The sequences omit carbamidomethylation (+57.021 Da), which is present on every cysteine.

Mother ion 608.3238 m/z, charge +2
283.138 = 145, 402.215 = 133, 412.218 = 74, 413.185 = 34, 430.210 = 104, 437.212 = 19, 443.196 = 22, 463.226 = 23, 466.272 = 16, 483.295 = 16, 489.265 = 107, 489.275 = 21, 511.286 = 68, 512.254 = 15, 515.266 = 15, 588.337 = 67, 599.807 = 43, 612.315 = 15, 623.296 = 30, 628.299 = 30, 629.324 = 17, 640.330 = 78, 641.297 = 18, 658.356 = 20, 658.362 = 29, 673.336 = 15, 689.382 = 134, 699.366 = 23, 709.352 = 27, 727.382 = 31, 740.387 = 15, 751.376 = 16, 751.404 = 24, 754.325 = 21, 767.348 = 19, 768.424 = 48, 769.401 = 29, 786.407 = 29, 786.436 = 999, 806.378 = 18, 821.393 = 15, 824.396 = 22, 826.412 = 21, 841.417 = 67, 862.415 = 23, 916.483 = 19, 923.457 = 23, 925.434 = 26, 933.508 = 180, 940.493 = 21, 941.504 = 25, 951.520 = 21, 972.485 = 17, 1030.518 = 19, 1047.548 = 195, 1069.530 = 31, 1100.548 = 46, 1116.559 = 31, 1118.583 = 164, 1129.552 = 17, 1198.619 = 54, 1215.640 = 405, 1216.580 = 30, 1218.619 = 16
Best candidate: PANFPTVNVEK
Probability correct: 99%
Close rivals: n/a
Modified residues: none
Monoisotopic mass: 1214.6295 Da
Matched intensity: 81%
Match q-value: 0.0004
Species: Chryseobacterium nematophagum
Observed mass: 1214.633 Da
Peptide ends: one end was not made by the enzyme
Peak annotations: b3+ (283.138); a4+ (402.215); internal PTVN (412.218); b4-NH3+ (413.185); b4+ (430.210); y4+ (489.265); internal PTVNV (511.286); y9-H2O++ (515.266); y5+ (588.337); precursor-NH3++ (599.807); b6+ (628.299); internal PTVNVE (640.330); y6+ (689.382); b7+ (727.382); y7-H2O+ (768.424); y7-NH3+ (769.401); y7+ (786.436); b8-NH3+ (824.396); b8+ (841.417); y8-NH3+ (916.483); b9-NH3+ (923.457); y8+ (933.508); b9+ (940.493); b9+ iso1 (941.504); y9-NH3+ (1030.518); y9+ (1047.548); b10+ (1069.530); y10+ (1118.583); precursor+ (1215.640)

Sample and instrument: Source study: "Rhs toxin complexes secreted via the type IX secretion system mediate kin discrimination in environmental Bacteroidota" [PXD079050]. Sample: Chryseobacterium nematophagum. Overnight culture supernatants were filtered and proteins precipitated with TCA, then digested with trypsin by FASP. Peptides were run by nanoLC on a C18 Aurora column coupled to a timsTOF HT in DDA-PASEF mode. Sample details: material: culture supernatant (secreted proteins); time: overnight culture; extract: TCA precipitation. The enzyme used for digestion was trypsin. The data come from timsTOF HT.